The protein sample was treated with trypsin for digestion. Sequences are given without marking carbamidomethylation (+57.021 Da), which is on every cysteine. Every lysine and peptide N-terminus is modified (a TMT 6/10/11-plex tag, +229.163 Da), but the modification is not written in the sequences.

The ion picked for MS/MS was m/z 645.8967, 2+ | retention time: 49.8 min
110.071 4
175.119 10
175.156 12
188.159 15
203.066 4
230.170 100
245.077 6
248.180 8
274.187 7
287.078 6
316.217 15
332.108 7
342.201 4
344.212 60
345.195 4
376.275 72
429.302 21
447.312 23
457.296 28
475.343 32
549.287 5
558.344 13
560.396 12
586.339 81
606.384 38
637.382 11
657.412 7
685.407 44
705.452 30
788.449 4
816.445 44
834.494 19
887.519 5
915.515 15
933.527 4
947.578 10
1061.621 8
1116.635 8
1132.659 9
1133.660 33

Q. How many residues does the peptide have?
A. Its length is 7 residues.

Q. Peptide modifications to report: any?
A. Negative.

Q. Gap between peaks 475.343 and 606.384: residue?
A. Measured gap 131.041 versus residue mass 131.040: a match to methionine (M).

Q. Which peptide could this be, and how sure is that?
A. NLEVMVK (prob. 99%)

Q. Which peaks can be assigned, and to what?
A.
230.170 tag ion
316.217 a(1)+
342.201 internal-LEV
344.212 b(1)+
376.275 y(1)+
429.302 a(2)+
457.296 b(2)+
475.343 y(2)+
558.344 a(3)+
586.339 b(3)+
606.384 y(3)+
637.382 precursor-NH3++
657.412 a(4)+
685.407 b(4)+
705.452 y(4)+
788.449 a(5)+
816.445 b(5)+
834.494 y(5)+
887.519 a(6)+
915.515 b(6)+
947.578 y(6)+

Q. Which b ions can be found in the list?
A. b1, b2, b3, b4, b5 and b6.

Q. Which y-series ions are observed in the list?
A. y1, y2, y3, y4, y5 and y6.